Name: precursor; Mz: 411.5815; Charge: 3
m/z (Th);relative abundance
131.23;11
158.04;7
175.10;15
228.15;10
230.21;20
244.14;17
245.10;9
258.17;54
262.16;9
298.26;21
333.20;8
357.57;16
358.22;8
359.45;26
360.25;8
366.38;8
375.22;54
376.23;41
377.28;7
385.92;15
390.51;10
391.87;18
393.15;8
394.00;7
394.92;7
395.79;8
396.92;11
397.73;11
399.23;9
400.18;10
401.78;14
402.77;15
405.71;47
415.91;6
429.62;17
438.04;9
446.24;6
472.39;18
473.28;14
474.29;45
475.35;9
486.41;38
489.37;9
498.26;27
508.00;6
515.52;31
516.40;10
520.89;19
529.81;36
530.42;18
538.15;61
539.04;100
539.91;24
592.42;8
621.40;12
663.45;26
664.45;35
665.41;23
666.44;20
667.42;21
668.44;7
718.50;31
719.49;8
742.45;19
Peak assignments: 175.10 [y1], 258.17 [b2²⁺], 262.16 [y2], 358.22 [y3-NH3], 375.22 [y3], 405.71 [precursor-H2O³⁺], 438.04 [y7²⁺], 474.29 [y4], 475.35 [y4+i], 486.41 [b6²⁺], 515.52 [b2], 516.40 [b2+i], 529.81 [b7²⁺], 621.40 [y5], 718.50 [y6], 719.49 [y6+i]
Top candidate: (+229.16)-ERPFVLSR 99%
Modified residues: a TMT 6/10/11-plex tag on the N-terminus
Chemical formula: C53[13C]4H94N15[15N]O14
Monoisotopic mass: 1231.7240 Da
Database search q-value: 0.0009
Neutral mass: 1231.723 Da

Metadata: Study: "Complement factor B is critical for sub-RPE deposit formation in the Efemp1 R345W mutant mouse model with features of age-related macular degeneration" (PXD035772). organism=Mus musculus. The digesting enzyme was trypsin. Recorded with CID fragmentation (instrument: Orbitrap Fusion Lumos). Fragment tolerance: 0.5 m/z.